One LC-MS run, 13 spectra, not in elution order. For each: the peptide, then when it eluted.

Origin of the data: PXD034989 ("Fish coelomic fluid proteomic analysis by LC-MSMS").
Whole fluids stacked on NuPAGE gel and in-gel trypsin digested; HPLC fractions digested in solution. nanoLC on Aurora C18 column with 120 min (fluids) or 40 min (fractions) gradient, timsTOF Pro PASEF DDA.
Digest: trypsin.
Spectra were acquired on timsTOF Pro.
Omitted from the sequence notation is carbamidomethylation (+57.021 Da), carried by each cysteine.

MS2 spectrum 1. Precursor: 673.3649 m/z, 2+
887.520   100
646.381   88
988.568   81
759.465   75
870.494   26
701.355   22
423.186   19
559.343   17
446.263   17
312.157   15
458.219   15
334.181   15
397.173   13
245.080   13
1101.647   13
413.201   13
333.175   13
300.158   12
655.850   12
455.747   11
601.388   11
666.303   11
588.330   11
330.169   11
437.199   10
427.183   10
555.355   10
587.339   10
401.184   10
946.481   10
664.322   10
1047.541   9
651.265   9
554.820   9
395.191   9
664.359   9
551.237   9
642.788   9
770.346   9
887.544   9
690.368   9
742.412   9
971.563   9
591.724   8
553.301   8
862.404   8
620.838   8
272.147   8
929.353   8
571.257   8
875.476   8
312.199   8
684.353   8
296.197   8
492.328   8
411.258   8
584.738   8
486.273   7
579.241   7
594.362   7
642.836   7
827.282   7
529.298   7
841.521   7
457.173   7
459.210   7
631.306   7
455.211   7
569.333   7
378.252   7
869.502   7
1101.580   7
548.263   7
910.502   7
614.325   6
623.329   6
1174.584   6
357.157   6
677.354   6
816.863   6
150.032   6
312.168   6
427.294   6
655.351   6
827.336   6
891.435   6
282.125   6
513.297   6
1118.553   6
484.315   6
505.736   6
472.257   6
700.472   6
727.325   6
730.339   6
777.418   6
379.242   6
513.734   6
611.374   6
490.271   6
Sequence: EDLTQISLLGEK 0.99
Peak assignments: 333.175 (y3); 446.263 (y4); 559.343 (y5); 646.381 (y6); 759.465 (y7); 887.520 (y8); 988.568 (y9); 1101.647 (y10); 245.080 (b2); 459.210 (b4); 869.502 (y8-H2O); 870.494 (y8-NH3); 486.273 (y9-NH3++); 770.346 (b7-NH3); 330.169 (a3); 664.359 (p-H2O++); 300.158 (internal-LGE); 427.294 (internal-ISLL)
Recorded at 68.2 min

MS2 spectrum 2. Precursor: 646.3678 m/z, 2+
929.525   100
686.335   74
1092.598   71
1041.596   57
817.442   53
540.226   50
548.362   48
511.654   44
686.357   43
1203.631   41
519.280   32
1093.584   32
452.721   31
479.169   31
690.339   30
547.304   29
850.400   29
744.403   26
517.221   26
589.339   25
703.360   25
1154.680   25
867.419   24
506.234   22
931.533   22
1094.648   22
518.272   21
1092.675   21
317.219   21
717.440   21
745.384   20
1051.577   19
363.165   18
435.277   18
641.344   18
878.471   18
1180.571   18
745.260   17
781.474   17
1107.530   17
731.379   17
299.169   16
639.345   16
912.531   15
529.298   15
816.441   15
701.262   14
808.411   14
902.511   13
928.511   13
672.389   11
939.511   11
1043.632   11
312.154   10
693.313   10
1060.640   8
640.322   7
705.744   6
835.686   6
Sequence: HIIAISQDPLGK 0.90
Peak assignments: 317.219 (y3); 529.298 (y5); 928.511 (y9); 1041.596 (y10); 1154.680 (y11); 435.277 (b4); 548.362 (b5); 878.471 (b8); 639.345 (y6-H2O)
Further peaks fit a co-eluting peptide: AQYIIQGEELK, charge 2, m/z 646.35; its peaks: 363.165 (b3); 589.339 (b5); 703.360 (y6); 1092.598 (y9)
Recorded at 45.0 min

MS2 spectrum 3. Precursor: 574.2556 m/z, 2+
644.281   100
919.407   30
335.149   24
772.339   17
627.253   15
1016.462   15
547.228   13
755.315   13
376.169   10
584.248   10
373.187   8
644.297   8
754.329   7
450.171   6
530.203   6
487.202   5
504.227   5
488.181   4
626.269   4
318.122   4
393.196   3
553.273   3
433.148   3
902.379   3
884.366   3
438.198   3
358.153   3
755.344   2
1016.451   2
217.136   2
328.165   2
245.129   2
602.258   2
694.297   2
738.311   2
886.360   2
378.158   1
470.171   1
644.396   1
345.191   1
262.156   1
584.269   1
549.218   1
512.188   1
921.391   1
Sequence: MPFQPPDCR 0.99
Peak assignments: 335.149 (y2); 450.171 (y3); 547.228 (y4); 644.281 (y5); 772.339 (y6); 919.407 (y7); 1016.462 (y8); 376.169 (b3); 504.227 (b4); 318.122 (y2-NH3); 433.148 (y3-NH3); 530.203 (y4-NH3); 626.269 (y5-H2O); 627.253 (y5-NH3); 754.329 (y6-H2O); 755.315 (y6-NH3); 378.158 (y6-NH3++); 902.379 (y7-NH3); 487.202 (b4-NH3); 584.248 (b5-NH3); 245.129 (internal-PF); 373.187 (internal-PFQ); 438.198 (internal-QPPD); 470.171 (internal-PPDC)
Recorded at 37.9 min

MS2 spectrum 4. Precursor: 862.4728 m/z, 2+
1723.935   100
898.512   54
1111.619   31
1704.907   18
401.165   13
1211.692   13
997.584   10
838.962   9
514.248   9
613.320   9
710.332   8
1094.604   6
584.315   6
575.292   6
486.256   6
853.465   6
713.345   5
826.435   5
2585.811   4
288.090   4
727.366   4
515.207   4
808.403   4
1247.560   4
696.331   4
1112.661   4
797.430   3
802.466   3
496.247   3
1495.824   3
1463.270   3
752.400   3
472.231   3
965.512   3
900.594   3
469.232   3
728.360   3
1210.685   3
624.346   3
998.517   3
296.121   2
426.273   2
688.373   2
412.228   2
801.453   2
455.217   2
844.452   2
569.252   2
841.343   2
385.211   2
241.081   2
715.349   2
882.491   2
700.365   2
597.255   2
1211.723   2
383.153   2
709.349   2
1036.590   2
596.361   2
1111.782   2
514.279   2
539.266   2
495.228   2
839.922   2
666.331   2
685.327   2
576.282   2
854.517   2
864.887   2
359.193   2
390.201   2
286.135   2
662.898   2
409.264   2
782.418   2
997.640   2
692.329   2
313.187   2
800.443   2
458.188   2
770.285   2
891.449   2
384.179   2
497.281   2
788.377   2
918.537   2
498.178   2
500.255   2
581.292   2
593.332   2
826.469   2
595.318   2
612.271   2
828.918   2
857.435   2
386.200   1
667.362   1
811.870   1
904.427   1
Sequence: LDGDLVNVPLLYHQK 0.99
Peak assignments: 412.228 (y3); 575.292 (y4); 688.373 (y5); 801.453 (y6); 898.512 (y7); 997.584 (y8); 1111.619 (y9); 1210.685 (y10); 1495.824 (y13); 286.135 (b3); 401.165 (b4); 514.248 (b5); 613.320 (b6); 727.366 (b7); 826.435 (b8); 1094.604 (y9-NH3); 383.153 (b4-H2O); 709.349 (b7-H2O); 710.332 (b7-NH3); 486.256 (a5); 853.465 (p-H2O++); 1723.935 (p); 313.187 (internal-VNV); 624.346 (internal-PLLYH)
Recorded at 71.8 min

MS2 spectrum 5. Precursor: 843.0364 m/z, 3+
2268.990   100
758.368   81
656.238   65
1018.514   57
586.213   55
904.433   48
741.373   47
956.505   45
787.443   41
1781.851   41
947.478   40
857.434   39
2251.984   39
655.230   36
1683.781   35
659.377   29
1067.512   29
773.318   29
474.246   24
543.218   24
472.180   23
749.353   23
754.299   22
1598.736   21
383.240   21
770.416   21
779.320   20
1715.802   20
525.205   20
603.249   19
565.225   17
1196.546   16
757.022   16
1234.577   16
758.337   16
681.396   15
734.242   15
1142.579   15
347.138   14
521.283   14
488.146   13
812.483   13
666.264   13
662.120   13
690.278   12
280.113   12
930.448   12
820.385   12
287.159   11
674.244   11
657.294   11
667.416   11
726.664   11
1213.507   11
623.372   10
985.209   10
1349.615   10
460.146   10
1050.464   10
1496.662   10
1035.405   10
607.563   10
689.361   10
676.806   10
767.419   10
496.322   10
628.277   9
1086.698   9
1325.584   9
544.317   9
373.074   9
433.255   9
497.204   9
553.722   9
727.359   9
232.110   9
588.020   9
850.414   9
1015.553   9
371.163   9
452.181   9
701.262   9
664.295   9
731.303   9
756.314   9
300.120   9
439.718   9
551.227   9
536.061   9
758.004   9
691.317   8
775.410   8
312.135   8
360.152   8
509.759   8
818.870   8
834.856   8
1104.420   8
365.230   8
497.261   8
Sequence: (-17.03)-QFPDDCVSVFDSEACQYIVHK 0.99
Peak assignments: 383.240 (y3); 496.322 (y4); 659.377 (y5); 787.443 (y6); 947.478 (y7); 474.246 (y7++); 1018.514 (y8); 509.759 (y8++); 1234.577 (y10); 1349.615 (y11); 1496.662 (y12); 1781.851 (y15); 2268.990 (y19); 586.213 (b5); 365.230 (y3-H2O); 770.416 (y6-NH3); 930.448 (y7-NH3); 2251.984 (y19-NH3); 347.138 (internal-CVS); 360.152 (internal-FPD); 488.146 (internal-PDDC); 674.244 (internal-PDDCVS)
Recorded at 86.9 min

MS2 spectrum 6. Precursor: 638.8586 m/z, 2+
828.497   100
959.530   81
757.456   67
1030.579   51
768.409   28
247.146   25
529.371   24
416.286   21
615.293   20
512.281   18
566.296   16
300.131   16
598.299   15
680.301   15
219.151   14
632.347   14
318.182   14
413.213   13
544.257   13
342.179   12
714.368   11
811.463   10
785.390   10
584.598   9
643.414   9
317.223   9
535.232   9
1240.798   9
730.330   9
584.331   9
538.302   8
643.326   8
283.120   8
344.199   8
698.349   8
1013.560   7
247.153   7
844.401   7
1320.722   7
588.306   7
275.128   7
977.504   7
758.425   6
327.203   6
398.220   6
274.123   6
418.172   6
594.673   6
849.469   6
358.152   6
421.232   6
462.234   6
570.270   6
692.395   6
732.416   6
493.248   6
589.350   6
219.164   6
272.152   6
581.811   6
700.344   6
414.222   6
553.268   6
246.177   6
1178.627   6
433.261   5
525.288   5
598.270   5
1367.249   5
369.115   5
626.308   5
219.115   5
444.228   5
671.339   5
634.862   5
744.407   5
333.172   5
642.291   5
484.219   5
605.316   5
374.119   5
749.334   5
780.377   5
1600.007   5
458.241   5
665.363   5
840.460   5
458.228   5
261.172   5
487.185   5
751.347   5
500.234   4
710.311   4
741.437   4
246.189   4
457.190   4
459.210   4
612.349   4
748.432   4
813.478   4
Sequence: VFAMANNLVAVK 0.99
Peak assignments: 246.177 (y2); 317.223 (y3); 416.286 (y4); 529.371 (y5); 643.414 (y6); 757.456 (y7); 828.497 (y8); 959.530 (y9); 1030.579 (y10); 247.146 (b2); 318.182 (b3); 811.463 (y8-NH3); 1013.560 (y10-NH3); 730.330 (b7-H2O); 844.401 (b8-NH3); 219.151 (a2); 219.115 (internal-FA); 274.123 (internal-AMA); 300.131 (internal-ANN); 327.203 (internal-NLV); 342.179 (internal-NNL); 413.213 (internal-ANNL)
Recorded at 63.3 min

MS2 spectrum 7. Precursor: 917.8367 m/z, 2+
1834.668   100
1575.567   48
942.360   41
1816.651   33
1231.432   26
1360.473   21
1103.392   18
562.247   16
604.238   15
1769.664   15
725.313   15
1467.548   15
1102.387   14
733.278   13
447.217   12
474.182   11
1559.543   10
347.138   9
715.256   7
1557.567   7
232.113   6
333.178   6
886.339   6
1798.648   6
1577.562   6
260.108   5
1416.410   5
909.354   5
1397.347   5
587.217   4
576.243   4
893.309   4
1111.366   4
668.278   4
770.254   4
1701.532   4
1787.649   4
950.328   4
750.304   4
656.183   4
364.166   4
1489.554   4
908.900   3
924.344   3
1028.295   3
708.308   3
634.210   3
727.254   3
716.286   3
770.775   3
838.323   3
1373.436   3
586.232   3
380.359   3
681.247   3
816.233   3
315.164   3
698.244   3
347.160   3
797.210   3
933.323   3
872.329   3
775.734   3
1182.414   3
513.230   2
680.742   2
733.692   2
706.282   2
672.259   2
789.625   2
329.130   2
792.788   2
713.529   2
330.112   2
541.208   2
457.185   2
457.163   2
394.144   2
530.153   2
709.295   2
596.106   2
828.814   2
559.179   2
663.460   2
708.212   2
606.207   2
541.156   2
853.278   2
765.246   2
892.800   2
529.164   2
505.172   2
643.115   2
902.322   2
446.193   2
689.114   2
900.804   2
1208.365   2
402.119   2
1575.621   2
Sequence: CVSQEECGCYDNEGK 0.99
Peak assignments: 333.178 (y3); 447.217 (y4); 562.247 (y5); 725.313 (y6); 942.360 (y8); 1102.387 (y9); 1231.432 (y10); 1360.473 (y11); 680.742 (y11++); 1575.567 (y13); 260.108 (b2); 347.138 (b3); 604.238 (b5); 733.278 (b6); 893.309 (b7); 950.328 (b8); 315.164 (y3-H2O); 924.344 (y8-H2O); 1557.567 (y13-H2O); 828.814 (y14-H2O++); 329.130 (b3-H2O); 457.185 (b4-H2O); 586.232 (b5-H2O); 587.217 (b5-NH3); 232.113 (a2); 576.243 (a5); 1834.668 (p); 474.182 (internal-SQEE); 681.247 (y11++ iso1); 1103.392 (y9 iso1)
Recorded at 15.3 min

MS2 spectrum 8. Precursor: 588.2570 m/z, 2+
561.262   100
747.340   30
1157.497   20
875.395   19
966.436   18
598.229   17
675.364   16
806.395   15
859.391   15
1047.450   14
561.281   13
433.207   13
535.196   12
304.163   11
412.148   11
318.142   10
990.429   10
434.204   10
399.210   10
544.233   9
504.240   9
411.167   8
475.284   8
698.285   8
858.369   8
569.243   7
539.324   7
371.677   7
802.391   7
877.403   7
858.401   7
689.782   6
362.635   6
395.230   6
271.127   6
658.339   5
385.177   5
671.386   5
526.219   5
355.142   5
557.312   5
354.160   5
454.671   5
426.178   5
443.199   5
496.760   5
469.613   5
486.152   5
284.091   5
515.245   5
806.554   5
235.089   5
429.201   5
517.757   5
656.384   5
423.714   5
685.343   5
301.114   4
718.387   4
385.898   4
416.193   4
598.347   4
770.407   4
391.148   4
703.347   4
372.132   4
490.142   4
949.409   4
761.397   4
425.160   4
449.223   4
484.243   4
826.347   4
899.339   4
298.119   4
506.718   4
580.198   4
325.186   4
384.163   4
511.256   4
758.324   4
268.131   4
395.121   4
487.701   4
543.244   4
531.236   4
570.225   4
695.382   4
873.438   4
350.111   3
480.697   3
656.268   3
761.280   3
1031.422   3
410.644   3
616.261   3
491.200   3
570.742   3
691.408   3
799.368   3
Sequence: QGDQWGAEER 0.99
Peak assignments: 304.163 (y2); 433.207 (y3); 504.240 (y4); 561.262 (y5); 747.340 (y6); 875.395 (y7); 990.429 (y8); 1047.450 (y9); 301.114 (b3); 543.244 (y5-H2O); 544.233 (y5-NH3); 858.369 (y7-NH3); 429.201 (y7-H2O++); 284.091 (b3-NH3); 411.167 (b4-H2O); 412.148 (b4-NH3); 598.229 (b5-NH3)
Recorded at 14.4 min

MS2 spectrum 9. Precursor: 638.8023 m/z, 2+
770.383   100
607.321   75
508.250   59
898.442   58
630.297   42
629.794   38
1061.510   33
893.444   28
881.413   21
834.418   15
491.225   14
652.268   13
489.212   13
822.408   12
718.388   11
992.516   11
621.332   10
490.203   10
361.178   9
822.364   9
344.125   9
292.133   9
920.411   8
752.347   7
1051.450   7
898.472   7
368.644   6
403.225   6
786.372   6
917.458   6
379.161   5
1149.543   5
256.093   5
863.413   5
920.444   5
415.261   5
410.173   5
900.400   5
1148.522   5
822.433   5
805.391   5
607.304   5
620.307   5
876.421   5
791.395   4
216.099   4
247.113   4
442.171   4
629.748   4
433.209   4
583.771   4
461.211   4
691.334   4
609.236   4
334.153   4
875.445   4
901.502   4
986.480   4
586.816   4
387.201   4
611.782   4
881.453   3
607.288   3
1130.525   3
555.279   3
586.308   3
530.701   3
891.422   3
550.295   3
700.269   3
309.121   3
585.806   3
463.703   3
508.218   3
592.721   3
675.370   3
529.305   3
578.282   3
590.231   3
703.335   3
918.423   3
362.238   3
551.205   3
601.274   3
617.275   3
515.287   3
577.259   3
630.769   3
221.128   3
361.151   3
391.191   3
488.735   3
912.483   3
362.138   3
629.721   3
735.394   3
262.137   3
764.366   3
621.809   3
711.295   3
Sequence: QSYQYVFGER 0.99
Peak assignments: 361.178 (y3); 508.250 (y4); 607.321 (y5); 770.383 (y6); 898.442 (y7); 1061.510 (y8); 1148.522 (y9); 216.099 (b2); 379.161 (b3); 491.225 (y4-NH3); 881.413 (y7-NH3); 1130.525 (y9-H2O); 361.151 (b3-H2O); 362.138 (b3-NH3); 489.212 (b4-H2O); 652.268 (b5-H2O); 629.794 (p-H2O++); 630.297 (p-NH3++); 433.209 (internal-VFGE)
Recorded at 42.7 min

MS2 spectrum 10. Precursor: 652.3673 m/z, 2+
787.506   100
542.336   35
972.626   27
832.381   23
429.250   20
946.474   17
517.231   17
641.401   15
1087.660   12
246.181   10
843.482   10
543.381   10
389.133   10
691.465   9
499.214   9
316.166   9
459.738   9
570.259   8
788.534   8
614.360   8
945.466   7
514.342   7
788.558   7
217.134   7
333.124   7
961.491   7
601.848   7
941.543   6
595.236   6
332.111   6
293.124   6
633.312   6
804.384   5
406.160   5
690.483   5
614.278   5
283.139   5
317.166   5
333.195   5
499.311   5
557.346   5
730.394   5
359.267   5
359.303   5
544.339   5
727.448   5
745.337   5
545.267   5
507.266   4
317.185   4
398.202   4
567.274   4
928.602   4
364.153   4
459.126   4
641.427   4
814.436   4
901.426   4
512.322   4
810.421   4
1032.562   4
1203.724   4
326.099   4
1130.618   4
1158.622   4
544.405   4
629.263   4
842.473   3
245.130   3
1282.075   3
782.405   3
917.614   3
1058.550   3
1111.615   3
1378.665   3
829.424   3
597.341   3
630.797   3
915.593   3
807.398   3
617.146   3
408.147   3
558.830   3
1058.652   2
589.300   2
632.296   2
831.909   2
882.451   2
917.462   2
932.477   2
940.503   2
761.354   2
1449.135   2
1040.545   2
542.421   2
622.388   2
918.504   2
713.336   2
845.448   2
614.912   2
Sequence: TDDGKPFALLVK 0.99
Peak assignments: 246.181 (y2); 359.267 (y3); 543.381 (y5); 787.506 (y7); 915.593 (y8); 972.626 (y9); 1087.660 (y10); 544.339 (y10++); 601.848 (y11++); 332.111 (b3); 389.133 (b4); 517.231 (b5); 614.278 (b6); 761.354 (b7); 832.381 (b8); 945.466 (b9); 1058.550 (b10); 499.214 (b5-H2O); 1040.545 (b10-H2O); 316.166 (internal-PFA); 398.202 (internal-DGKP); 429.250 (internal-PFAL); 542.336 (internal-PFALL); 641.401 (internal-PFALLV)
Recorded at 52.9 min

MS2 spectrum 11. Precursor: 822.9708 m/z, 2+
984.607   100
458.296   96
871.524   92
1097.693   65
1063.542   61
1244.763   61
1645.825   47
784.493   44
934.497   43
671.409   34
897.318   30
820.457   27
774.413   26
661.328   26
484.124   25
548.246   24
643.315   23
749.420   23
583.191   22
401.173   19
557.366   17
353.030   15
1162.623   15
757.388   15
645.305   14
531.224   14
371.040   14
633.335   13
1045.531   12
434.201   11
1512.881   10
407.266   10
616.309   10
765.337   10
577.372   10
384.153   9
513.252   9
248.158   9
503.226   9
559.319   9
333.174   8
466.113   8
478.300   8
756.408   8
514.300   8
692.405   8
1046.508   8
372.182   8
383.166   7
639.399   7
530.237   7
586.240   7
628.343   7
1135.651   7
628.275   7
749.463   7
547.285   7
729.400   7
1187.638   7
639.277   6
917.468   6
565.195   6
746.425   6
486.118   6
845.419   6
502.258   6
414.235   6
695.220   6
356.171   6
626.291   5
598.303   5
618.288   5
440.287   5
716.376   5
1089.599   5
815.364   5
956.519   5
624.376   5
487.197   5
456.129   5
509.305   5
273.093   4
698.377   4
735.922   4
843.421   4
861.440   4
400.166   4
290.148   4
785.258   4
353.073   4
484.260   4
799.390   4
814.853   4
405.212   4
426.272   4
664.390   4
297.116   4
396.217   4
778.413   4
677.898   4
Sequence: NTGQFLISLNVPITK 0.99
Peak assignments: 248.158 (y2); 458.296 (y4); 557.366 (y5); 671.409 (y6); 784.493 (y7); 871.524 (y8); 984.607 (y9); 1097.693 (y10); 1244.763 (y11); 401.173 (b4); 548.246 (b5); 661.328 (b6); 774.413 (b7); 861.440 (b8); 1187.638 (b11); 440.287 (y4-H2O); 1512.881 (y14-H2O); 383.166 (b4-H2O); 384.153 (b4-NH3); 530.237 (b5-H2O); 531.224 (b5-NH3); 643.315 (b6-H2O); 756.408 (b7-H2O); 757.388 (b7-NH3); 956.519 (b9-H2O); 633.335 (a6); 414.235 (internal-SLNV); 434.201 (internal-TGQF)
Recorded at 81.9 min

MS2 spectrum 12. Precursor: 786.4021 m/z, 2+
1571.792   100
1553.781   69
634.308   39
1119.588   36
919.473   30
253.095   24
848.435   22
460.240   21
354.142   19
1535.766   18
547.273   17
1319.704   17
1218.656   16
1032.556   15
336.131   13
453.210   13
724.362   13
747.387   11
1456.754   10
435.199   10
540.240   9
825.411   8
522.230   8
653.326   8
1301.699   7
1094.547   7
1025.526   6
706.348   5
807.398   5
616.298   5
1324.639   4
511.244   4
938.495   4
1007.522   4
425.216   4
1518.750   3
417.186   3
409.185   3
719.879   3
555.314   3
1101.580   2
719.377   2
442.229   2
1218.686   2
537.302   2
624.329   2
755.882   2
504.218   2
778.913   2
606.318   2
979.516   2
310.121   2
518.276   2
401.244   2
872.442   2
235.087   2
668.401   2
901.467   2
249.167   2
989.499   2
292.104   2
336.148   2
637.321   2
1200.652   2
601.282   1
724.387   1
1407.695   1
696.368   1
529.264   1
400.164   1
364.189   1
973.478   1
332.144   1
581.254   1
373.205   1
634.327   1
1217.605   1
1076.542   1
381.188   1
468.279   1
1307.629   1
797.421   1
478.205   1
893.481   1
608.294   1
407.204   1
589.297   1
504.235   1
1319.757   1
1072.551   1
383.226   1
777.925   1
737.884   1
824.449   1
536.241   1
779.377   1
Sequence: DHTVSLATLSSPDTK 0.99
Peak assignments: 460.240 (y4); 547.273 (y5); 634.308 (y6); 747.387 (y7); 848.435 (y8); 919.473 (y9); 1032.556 (y10); 1119.588 (y11); 1218.656 (y12); 1319.704 (y13); 1456.754 (y14); 253.095 (b2); 354.142 (b3); 453.210 (b4); 540.240 (b5); 653.326 (b6); 724.362 (b7); 825.411 (b8); 938.495 (b9); 1025.526 (b10); 1324.639 (b13); 442.229 (y4-H2O); 529.264 (y5-H2O); 616.298 (y6-H2O); 901.467 (y9-H2O); 1101.580 (y11-H2O); 1200.652 (y12-H2O); 1301.699 (y13-H2O); 719.879 (y14-H2O++); 336.131 (b3-H2O); 435.199 (b4-H2O); 522.230 (b5-H2O); 706.348 (b7-H2O); 807.398 (b8-H2O); 1007.522 (b10-H2O); 1094.547 (b11-H2O); 425.216 (a4); 696.368 (a7); 1571.792 (p); 373.205 (internal-SLAT)
Recorded at 43.5 min

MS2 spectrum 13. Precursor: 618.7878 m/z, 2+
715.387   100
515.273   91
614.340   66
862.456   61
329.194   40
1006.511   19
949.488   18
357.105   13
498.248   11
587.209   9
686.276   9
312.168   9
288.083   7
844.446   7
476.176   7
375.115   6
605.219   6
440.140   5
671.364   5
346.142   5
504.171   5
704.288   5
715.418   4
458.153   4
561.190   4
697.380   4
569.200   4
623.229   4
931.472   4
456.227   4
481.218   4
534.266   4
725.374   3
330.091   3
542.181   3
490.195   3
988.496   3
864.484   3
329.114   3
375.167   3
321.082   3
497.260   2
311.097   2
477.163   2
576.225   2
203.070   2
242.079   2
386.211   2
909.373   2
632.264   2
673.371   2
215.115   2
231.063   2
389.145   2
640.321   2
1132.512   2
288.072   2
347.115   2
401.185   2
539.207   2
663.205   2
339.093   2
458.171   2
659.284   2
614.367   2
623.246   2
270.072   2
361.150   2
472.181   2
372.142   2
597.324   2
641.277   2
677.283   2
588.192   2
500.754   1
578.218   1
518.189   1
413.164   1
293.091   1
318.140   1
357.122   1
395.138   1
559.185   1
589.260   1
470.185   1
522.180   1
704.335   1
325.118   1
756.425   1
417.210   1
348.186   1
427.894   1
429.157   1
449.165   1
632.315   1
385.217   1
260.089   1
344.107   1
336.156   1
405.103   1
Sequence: DDGSFTVWPGR 0.99
Peak assignments: 329.194 (y3); 515.273 (y4); 614.340 (y5); 715.387 (y6); 862.456 (y7); 949.488 (y8); 1006.511 (y9); 231.063 (b2); 288.083 (b3); 375.115 (b4); 522.180 (b5); 623.229 (b6); 215.115 (y2-NH3); 312.168 (y3-NH3); 497.260 (y4-H2O); 498.248 (y4-NH3); 697.380 (y6-H2O); 844.446 (y7-H2O); 931.472 (y8-H2O); 988.496 (y9-H2O); 270.072 (b3-H2O); 357.105 (b4-H2O); 504.171 (b5-H2O); 605.219 (b6-H2O); 704.288 (b7-H2O); 260.089 (a3); 336.156 (internal-SFT)
Recorded at 61.5 min